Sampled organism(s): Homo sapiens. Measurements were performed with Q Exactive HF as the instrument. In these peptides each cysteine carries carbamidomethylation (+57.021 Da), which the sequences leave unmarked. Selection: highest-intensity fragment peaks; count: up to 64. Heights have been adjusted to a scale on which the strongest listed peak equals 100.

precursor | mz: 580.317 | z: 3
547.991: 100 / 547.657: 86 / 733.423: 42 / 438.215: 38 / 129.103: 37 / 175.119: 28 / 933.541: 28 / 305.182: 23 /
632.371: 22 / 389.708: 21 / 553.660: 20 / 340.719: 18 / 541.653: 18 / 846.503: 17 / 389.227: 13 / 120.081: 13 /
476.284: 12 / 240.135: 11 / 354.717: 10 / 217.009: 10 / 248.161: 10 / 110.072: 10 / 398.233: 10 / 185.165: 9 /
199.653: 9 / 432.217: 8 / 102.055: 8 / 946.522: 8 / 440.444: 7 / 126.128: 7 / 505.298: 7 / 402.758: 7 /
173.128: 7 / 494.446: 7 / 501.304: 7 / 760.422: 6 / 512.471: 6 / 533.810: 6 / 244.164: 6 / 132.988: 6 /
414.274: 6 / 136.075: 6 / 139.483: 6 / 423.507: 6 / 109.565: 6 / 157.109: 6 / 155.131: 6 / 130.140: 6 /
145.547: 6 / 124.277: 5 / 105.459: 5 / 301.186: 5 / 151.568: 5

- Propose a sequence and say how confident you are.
  RRLS(+79.97)NVSLTGVSTIR (firm, 99%)

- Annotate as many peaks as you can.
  {"157.109": "b(2)^2+", "175.119": "y(1)", "248.161": "b(4)-H3PO4^2+", "305.182": "b(5)-H3PO4^2+", "354.717": "b(6)-H3PO4^2+", "398.233": "b(7)-H3PO4^2+", "438.215": "b(7)-H2O^2+", "476.284": "y(4)", "505.298": "b(9)-H3PO4^2+", "533.810": "b(10)-H3PO4^2+", "547.657": "precursor-H3PO4^3+", "547.991": "precursor-H3PO4^3+ iso1", "632.371": "y(6)", "733.423": "y(7)", "846.503": "y(8)", "933.541": "y(9)"}

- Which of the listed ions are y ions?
  y1, y4, y6, y7, y8 and y9.